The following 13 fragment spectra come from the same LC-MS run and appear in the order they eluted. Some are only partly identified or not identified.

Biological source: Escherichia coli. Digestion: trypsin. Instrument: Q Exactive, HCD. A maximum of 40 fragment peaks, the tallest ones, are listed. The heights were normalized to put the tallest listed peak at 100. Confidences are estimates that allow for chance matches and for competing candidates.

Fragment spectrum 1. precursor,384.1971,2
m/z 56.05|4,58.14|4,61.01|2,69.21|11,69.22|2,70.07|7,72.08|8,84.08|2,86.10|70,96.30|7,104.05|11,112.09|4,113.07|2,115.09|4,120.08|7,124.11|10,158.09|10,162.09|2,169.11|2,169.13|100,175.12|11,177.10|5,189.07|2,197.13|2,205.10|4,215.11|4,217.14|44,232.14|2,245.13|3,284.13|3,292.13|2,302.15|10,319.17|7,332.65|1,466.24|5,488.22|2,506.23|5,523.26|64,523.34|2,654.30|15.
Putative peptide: LMGFSGR
Chance of being right: 99%
Formula: C33H54N10O9S; Error: +0.1 ppm; Explained intensity: 62%; Backbone bonds with an ion: 6 of 6; Protein match: NADH-quinone oxidoreductase subunit F (nuoF, P31979); Organism: Escherichia coli
Peak assignments: 175.12 = y1 | 232.14 = y2 | 319.17 = y3 | 466.24 = y4 | 523.26 = y5 | 654.30 = y6 | 245.13 = b2 | 158.09 = y1-NH3 | 215.11 = y2-NH3 | 302.15 = y3-NH3 | 506.23 = y5-NH3 | 217.14 = a2 | 177.10 = int GF-CO | 189.07 = int MG | 205.10 = int GF | 292.13 = int GFS | 86.10 = imm(L/I) | 104.05 = imm(M) | 112.09 = imm(R-NH3) | 120.08 = imm(F)

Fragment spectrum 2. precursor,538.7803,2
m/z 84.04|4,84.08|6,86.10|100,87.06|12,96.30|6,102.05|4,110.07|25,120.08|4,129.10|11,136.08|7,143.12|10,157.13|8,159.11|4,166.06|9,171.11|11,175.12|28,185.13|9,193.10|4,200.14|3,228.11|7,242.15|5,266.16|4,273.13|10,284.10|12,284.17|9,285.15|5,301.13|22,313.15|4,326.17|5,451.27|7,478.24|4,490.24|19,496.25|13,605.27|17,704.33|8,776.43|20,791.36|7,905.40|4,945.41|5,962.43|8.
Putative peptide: YHPLDIYR
Chance of being right: 80%
Peak assignments: 175.12 = y1 | 451.27 = y3 | 776.43 = y6 | 301.13 = b2 | 273.13 = a2 | 326.17 = int PLD | 86.10 = imm(L/I) | 110.07 = imm(H) | 136.08 = imm(Y)
Another precursor seems to contribute: LGNSVDWER (2+), giving 171.11 = b2 | 285.15 = b3 | 490.24 = y3 | 605.27 = y4 | 704.33 = y5 | 962.43 = y8

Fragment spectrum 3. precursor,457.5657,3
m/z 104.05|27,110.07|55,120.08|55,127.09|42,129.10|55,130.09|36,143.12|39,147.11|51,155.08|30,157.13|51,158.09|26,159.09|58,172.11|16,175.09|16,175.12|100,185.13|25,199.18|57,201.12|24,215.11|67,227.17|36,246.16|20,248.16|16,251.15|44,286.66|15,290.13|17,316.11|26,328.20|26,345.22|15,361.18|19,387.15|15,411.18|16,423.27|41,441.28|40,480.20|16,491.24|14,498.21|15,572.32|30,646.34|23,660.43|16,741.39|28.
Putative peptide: LAMWQHLENTK
Chance of being right: 99%
Formula: C61H95N17O17S; Error: -4.4 ppm; Explained intensity: 31%; Backbone bonds with an ion: 4 of 10; Protein match: Exu regulon transcriptional regulator (exuR, P0ACL3); Organism: Escherichia coli
Peak assignments: 147.11 = y1 | 248.16 = y2 | 741.39 = y6 | 185.13 = b2 | 129.10 = y1-H2O | 130.09 = y1-NH3 | 157.13 = a2 | 104.05 = imm(M) | 110.07 = imm(H) | 159.09 = imm(W)

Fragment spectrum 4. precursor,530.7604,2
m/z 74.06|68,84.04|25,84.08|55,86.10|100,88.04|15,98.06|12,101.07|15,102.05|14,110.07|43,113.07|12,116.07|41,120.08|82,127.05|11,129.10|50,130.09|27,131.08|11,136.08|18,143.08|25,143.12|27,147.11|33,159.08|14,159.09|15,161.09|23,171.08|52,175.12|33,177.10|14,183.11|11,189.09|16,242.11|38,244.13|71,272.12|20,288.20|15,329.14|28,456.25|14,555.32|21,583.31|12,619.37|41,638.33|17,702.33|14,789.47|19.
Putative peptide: STAVFNM(ox)FK
Chance of being right: 90%
Formula: C48H73N11O14S; Error: +0.3 ppm; Explained intensity: 40%; Backbone bonds with an ion: 3 of 8; Protein match: Protein YciN (yciN, P0AB63); Organism: Escherichia coli
Peak assignments: 147.11 = y1 | 702.33 = y5 | 189.09 = b2 | 129.10 = y1-H2O | 130.09 = y1-NH3 | 638.33 = y5-CH4SO | 171.08 = b2-H2O | 242.11 = b3-H2O | 161.09 = a2 | 74.06 = imm(T) | 84.08 = imm(K-NH3) | 120.08 = imm(F)

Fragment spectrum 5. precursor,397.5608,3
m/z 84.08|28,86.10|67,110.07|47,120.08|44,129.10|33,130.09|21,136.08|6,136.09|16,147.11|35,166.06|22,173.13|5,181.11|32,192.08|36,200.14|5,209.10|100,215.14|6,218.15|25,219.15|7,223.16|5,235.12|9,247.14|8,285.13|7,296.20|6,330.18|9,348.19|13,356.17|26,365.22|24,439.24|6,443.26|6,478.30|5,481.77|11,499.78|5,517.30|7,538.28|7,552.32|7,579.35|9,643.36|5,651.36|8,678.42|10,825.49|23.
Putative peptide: LSPHIPAWAAK
Chance of being right: 90%
Formula: C57H87N15O13; Error: -0.2 ppm; Explained intensity: 36%; Backbone bonds with an ion: 3 of 10; Protein match: Arsenical resistance operon repressor (arsR, P37309); Organism: Escherichia coli
Peak assignments: 147.11 = y1 | 218.15 = y2 | 643.36 = y6 | 129.10 = y1-H2O | 130.09 = y1-NH3 | 200.14 = y2-H2O | 173.13 = a2 | 84.08 = imm(K-NH3) | 86.10 = imm(L/I) | 110.07 = imm(H)

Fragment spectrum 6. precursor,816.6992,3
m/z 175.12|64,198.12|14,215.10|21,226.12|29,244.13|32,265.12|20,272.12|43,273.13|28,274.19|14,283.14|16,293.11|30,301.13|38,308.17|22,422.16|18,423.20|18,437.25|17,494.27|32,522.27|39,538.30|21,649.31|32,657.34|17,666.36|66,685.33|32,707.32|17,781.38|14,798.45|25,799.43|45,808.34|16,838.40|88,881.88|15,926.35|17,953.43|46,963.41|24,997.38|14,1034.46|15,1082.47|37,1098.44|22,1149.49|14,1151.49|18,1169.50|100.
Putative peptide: VDGLHYFSDDKSVDGDQTYMR
Chance of being right: 90%
Formula: C105H154N28O38S; Error: +2.4 ppm; Explained intensity: 29%; Backbone bonds with an ion: 7 of 20; Protein match: Outer membrane porin C (ompC, Q8XE41); Organism: Escherichia coli
Peak assignments: 175.12 = y1 | 215.10 = b2 | 272.12 = b3 | 522.27 = b5 | 685.33 = b6 | 1034.46 = b9 | 1149.49 = b10 | 244.13 = a3 | 494.27 = a5 | 657.34 = a6 | 308.17 = int GLH | 423.20 = int DGLH

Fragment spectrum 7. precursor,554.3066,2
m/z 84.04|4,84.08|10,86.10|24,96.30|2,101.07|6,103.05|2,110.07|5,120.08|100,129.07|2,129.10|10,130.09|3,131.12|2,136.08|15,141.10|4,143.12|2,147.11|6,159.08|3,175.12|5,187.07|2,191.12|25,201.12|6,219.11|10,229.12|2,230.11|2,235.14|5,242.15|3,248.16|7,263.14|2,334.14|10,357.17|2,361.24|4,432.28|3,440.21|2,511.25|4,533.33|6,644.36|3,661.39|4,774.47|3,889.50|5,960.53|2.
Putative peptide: FADLQTALTK
Chance of being right: 99%
Formula: C50H82N12O16; Error: +1.3 ppm; Explained intensity: 84%; Backbone bonds with an ion: 9 of 9; Protein match: Uronate isomerase (uxaC, Q8XAI7); Organism: Escherichia coli
Peak assignments: 147.11 = y1 | 248.16 = y2 | 361.24 = y3 | 432.28 = y4 | 533.33 = y5 | 661.39 = y6 | 774.47 = y7 | 889.50 = y8 | 960.53 = y9 | 219.11 = b2 | 334.14 = b3 | 129.10 = y1-H2O | 130.09 = y1-NH3 | 644.36 = y6-NH3 | 191.12 = a2 | 159.08 = int AD-CO | 187.07 = int AD | 201.12 = int DL-CO | 229.12 = int DL | 230.11 = int QT | 242.15 = int LQ | 357.17 = int DLQ | 84.04 = imm(Q-NH3) | 84.08 = imm(K-NH3) | 86.10 = imm(L/I) | 101.07 = imm(Q) | 120.08 = imm(F)

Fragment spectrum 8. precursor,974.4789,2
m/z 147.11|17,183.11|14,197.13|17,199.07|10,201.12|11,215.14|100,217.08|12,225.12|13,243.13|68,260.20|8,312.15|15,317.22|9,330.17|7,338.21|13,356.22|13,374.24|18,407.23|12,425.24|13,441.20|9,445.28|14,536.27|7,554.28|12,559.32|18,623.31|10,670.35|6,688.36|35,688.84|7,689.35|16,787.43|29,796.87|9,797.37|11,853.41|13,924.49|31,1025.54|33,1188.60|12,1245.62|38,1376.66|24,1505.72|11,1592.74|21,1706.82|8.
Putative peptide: EILSEMGYTHVENAGGLK
Chance of being right: 99%
Formula: C84H134N22O29S; Error: +1.3 ppm; Explained intensity: 89%; Backbone bonds with an ion: 15 of 17; Protein match: Thiosulfate sulfurtransferase PspE (pspE, P23857); Organism: Escherichia coli
Peak assignments: 147.11 = y1 | 260.20 = y2 | 317.22 = y3 | 374.24 = y4 | 445.28 = y5 | 559.32 = y6 | 688.36 = y7 | 787.43 = y8 | 924.49 = y9 | 1025.54 = y10 | 1188.60 = y11 | 1245.62 = y12 | 623.31 = y12²⁺ | 1376.66 = y13 | 688.84 = y13²⁺ | 1592.74 = y15 | 796.87 = y15²⁺ | 853.41 = y16²⁺ | 243.13 = b2 | 356.22 = b3 | 670.35 = y7-H2O | 225.12 = b2-H2O | 338.21 = b3-H2O | 425.24 = b4-H2O | 554.28 = b5-H2O | 215.14 = a2 | 183.11 = int LS-H2O | 199.07 = int SE-H2O | 201.12 = int LS | 217.08 = int SE | 312.15 = int LSE-H2O | 330.17 = int LSE | 797.37 = y15²⁺ iso1

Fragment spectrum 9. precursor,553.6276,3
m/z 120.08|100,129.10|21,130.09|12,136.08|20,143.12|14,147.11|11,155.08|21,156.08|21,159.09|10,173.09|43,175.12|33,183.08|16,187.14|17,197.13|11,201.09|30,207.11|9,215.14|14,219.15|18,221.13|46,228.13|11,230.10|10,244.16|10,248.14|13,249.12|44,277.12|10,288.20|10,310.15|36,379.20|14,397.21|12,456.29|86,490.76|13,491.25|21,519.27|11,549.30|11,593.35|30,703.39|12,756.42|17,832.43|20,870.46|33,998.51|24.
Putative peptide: EALTFVQNYHPALR
Chance of being right: 99%
Formula: C76H115N21O21; Error: +2.0 ppm; Explained intensity: 68%; Backbone bonds with an ion: 9 of 13; Protein match: 5-amino-6-(5-phospho-D-ribitylamino)uracil phosphatase YigB (yigB, P0ADP0); Organism: Escherichia coli
Peak assignments: 175.12 = y1 | 288.20 = y2 | 456.29 = y4 | 593.35 = y5 | 756.42 = y6 | 870.46 = y7 | 998.51 = y8 | 549.30 = y9²⁺ | 201.09 = b2 | 491.25 = y8-NH3²⁺ | 183.08 = b2-H2O | 397.21 = b4-H2O | 173.09 = a2 | 187.14 = int LT-CO | 197.13 = int LT-H2O | 215.14 = int LT | 221.13 = int TF-CO | 228.13 = int VQ | 249.12 = int TF | 120.08 = imm(F) | 136.08 = imm(Y)

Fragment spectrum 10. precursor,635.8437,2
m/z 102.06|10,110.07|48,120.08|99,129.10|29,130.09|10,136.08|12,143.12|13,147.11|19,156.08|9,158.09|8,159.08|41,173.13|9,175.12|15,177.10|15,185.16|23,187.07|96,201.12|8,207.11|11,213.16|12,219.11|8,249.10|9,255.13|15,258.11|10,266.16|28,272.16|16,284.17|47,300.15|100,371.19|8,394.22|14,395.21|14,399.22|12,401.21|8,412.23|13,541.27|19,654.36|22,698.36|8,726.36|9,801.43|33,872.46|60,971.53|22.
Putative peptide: DALVAFLEQHK
Chance of being right: 99%
Formula: C58H91N15O17; Error: +0.9 ppm; Explained intensity: 85%; Backbone bonds with an ion: 9 of 10; Protein match: Histidine--tRNA ligase (hisS, P60908); Organism: Escherichia coli
Peak assignments: 147.11 = y1 | 284.17 = y2 | 412.23 = y3 | 541.27 = y4 | 654.36 = y5 | 801.43 = y6 | 401.21 = y6²⁺ | 872.46 = y7 | 971.53 = y8 | 187.07 = b2 | 300.15 = b3 | 399.22 = b4 | 129.10 = y1-H2O | 130.09 = y1-NH3 | 266.16 = y2-H2O | 394.22 = y3-H2O | 395.21 = y3-NH3 | 159.08 = a2 | 272.16 = a3 | 185.16 = int LV-CO | 213.16 = int LV | 219.11 = int AF | 258.11 = int EQ | 371.19 = int LEQ | 102.06 = imm(E) | 110.07 = imm(H) | 120.08 = imm(F)

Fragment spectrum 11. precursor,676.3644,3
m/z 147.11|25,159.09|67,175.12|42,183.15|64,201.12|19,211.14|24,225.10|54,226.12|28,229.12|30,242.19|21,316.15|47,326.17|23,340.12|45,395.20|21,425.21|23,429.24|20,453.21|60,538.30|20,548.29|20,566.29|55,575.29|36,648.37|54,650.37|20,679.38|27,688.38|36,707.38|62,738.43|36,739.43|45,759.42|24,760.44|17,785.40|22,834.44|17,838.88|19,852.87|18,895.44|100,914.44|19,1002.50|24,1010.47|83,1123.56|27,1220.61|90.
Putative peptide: HSDIILKPLDGMGGASIFR
Chance of being right: 99%
Formula: C90H147N25O26S; Error: +2.2 ppm; Explained intensity: 66%; Backbone bonds with an ion: 12 of 18; Protein match: Glutathione synthetase (gshB, P58578); Organism: Escherichia coli
Peak assignments: 175.12 = y1 | 650.37 = y6 | 707.38 = y7 | 895.44 = y9 | 1010.47 = y10 | 1123.56 = y11 | 1220.61 = y12 | 225.10 = b2 | 340.12 = b3 | 453.21 = b4 | 566.29 = b5 | 679.38 = b6 | 548.29 = b5-H2O | 425.21 = a4 | 538.30 = a5 | 183.15 = int PL-CO | 201.12 = int SI | 211.14 = int PL | 229.12 = int DI | 242.19 = int LK | 316.15 = int SDI | 326.17 = int PLD | 429.24 = int SDII

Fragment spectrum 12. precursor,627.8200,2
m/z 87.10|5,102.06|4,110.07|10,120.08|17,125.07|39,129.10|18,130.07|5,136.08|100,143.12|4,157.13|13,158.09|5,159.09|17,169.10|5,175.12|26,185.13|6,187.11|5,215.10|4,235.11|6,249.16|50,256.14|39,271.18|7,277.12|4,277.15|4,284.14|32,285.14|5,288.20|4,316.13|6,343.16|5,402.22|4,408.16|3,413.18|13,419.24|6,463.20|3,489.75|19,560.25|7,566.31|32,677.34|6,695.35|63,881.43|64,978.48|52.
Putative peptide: LYPWEFMLR
Chance of being right: 99%
Formula: C62H87N13O13S; Error: -1.0 ppm; Explained intensity: 82%; Backbone bonds with an ion: 7 of 8; Protein match: Putative acid--amine ligase YgiC (ygiC, P0ADT7); Organism: Escherichia coli
Peak assignments: 175.12 = y1 | 288.20 = y2 | 419.24 = y3 | 566.31 = y4 | 695.35 = y5 | 881.43 = y6 | 978.48 = y7 | 489.75 = y7²⁺ | 277.15 = b2 | 158.09 = y1-NH3 | 271.18 = y2-NH3 | 402.22 = y3-NH3 | 677.34 = y5-H2O | 249.16 = a2 | 256.14 = int PW-CO | 284.14 = int PW | 316.13 = int WE | 408.16 = int EFM | 413.18 = int PWE | 463.20 = int WEF | 560.25 = int PWEF | 102.06 = imm(E) | 120.08 = imm(F) | 136.08 = imm(Y) | 159.09 = imm(W)

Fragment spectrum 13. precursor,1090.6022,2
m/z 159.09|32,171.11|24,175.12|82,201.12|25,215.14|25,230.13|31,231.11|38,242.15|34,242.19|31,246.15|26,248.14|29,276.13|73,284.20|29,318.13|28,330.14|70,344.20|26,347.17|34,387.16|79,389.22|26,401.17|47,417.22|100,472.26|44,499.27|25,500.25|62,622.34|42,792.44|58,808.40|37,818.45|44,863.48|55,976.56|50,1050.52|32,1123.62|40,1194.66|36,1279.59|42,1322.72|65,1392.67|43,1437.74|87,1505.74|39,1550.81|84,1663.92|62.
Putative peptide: QFAGLLLDQAFLAGLGNYLR
Chance of being right: 99%
Formula: C102H158N26O27; Error: +5.0 ppm; Explained intensity: 59%; Backbone bonds with an ion: 13 of 19; Protein match: Endonuclease 8 (nei, Q8X9C6); Organism: Escherichia coli
Peak assignments: 175.12 = y1 | 622.34 = y5 | 792.44 = y7 | 863.48 = y8 | 976.56 = y9 | 1123.62 = y10 | 1194.66 = y11 | 1322.72 = y12 | 1437.74 = y13 | 1550.81 = y14 | 1663.92 = y15 | 276.13 = b2 | 347.17 = b3 | 387.16 = b4-NH3 | 499.27 = b5-H2O | 500.25 = b5-NH3 | 248.14 = a2 | 171.11 = int GL | 242.15 = int AGL | 284.20 = int GLL | 389.22 = int FAGL